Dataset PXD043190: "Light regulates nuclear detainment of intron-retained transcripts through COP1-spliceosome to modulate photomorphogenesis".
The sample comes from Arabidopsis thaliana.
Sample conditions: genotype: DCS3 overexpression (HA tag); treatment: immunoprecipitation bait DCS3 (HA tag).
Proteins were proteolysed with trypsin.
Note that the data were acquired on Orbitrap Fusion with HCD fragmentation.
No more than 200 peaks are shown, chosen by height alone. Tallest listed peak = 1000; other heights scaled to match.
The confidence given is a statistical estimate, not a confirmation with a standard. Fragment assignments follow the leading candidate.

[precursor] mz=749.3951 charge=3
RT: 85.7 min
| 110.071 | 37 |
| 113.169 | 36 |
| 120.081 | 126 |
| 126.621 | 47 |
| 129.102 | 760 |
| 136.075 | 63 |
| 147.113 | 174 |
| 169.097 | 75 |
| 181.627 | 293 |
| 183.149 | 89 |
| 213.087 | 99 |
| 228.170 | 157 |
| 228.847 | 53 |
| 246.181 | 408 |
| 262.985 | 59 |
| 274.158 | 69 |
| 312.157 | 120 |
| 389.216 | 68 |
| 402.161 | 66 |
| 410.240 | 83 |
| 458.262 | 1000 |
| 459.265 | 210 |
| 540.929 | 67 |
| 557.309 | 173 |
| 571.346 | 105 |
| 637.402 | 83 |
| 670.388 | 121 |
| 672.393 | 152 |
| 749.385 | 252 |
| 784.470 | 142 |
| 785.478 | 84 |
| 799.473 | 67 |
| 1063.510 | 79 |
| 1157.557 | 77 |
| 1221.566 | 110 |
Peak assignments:
| m/z | ion |
|---|---|
| 120.081 | imm(F) |
| 129.102 | y1-H2O |
| 147.113 | y1 |
| 169.097 | int. PA |
| 213.087 | int. PD |
| 228.170 | b2 |
| 246.181 | y2 |
| 312.157 | int. PDV |
| 389.216 | int. LQF |
| 402.161 | int. QGTD |
| 410.240 | int. PALQ |
| 458.262 | y4 |
| 459.265 | y4 isotope |
| 557.309 | int. PALQF |
| 571.346 | y5 |
| 637.402 | b6 |
| 670.388 | int. PALQFI |
| 672.393 | y6 |
| 784.470 | b7 |
| 785.478 | b7 isotope |
| 1221.566 | y11 |
Assignment: VKPALQFIQGTDEM[Oxidation]TIPDVK [99%]
Chemical formula: C100H164N24O32S; Monoisotopic mass: 2245.1664 Da; Matched intensity: 77%; Bond coverage: 9 of 19; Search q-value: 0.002; Precursor neutral mass: 2245.163 Da; Peptide ends: one end was not made by the enzyme